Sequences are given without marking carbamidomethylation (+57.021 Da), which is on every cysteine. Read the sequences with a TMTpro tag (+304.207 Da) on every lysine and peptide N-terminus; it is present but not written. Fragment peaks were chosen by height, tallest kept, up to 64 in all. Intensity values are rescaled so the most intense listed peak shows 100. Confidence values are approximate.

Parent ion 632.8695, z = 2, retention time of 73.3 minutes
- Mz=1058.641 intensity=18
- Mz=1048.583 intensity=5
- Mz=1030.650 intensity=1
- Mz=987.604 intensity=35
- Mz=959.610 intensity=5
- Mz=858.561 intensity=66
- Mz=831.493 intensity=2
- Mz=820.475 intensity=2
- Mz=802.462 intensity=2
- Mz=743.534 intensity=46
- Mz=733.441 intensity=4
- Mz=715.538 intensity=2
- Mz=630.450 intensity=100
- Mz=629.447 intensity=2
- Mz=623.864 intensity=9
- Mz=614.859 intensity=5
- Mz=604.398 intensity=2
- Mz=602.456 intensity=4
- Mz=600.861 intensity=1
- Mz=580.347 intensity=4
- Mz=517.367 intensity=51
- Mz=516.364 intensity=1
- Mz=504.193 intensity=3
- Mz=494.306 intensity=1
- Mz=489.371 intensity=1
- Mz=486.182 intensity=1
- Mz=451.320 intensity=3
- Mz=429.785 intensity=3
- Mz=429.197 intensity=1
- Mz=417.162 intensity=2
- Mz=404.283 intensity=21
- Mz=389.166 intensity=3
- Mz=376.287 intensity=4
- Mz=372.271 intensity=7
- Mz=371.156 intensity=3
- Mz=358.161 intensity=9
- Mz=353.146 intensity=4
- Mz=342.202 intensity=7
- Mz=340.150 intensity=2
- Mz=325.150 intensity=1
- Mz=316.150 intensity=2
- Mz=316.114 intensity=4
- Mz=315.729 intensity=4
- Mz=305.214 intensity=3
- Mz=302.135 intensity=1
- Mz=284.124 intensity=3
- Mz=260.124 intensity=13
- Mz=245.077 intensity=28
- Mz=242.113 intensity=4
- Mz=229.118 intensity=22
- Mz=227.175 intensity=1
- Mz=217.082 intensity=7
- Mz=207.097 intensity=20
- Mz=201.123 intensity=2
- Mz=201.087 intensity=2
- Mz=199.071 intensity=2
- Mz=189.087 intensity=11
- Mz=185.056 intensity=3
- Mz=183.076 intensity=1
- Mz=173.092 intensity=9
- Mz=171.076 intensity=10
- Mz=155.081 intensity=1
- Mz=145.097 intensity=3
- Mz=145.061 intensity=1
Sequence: VLILDEATS
Chance of being right: 0.95
Molecular formula: C50[13C]7H98N10[15N]2O19 | Theoretical neutral mass: 1263.7247 Da | Error: -0.2 ppm | Explained intensity: 87% | Bonds covered: 7 of 8 | Precursor neutral mass: 1263.724 Da
Identified fragments: 145.097 is int AT-CO | 155.081 is int AT-H2O | 173.092 is int AT | 183.076 is int EA-H2O | 189.087 is y2-H2O | 201.087 is int EA | 201.123 is int LD-CO | 207.097 is y2 | 217.082 is int DE-CO | 227.175 is int LI | 229.118 is int LD | 245.077 is int DE | 260.124 is y3-H2O | 284.124 is int EAT-H2O | 302.135 is int EAT | 305.214 is tag ion | 316.114 is int DEA | 340.150 is int LDE-H2O | 342.202 is int ILD | 358.161 is int LDE | 376.287 is a1 | 389.166 is y4-H2O | 404.283 is b1 | 417.162 is int DEAT | 429.197 is int LDEA | 489.371 is a2 | 504.193 is y5-H2O | 517.367 is b2 | 602.456 is a3 | 623.864 is prec-H2O^2 | 630.450 is b3 | 715.538 is a4 | 743.534 is b4 | 858.561 is b5 | 959.610 is a6 | 987.604 is b6 | 1030.650 is a7 | 1058.641 is b7

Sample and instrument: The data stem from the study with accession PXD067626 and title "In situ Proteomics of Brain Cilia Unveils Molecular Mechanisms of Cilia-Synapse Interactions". Sampled organism(s): Mus musculus. Recorded for this sample: extract: streptavidin-enriched biotinylated proteins; fraction: fraction 3. Enzyme used for proteolysis: trypsin. For these spectra the fragmentation method was HCD.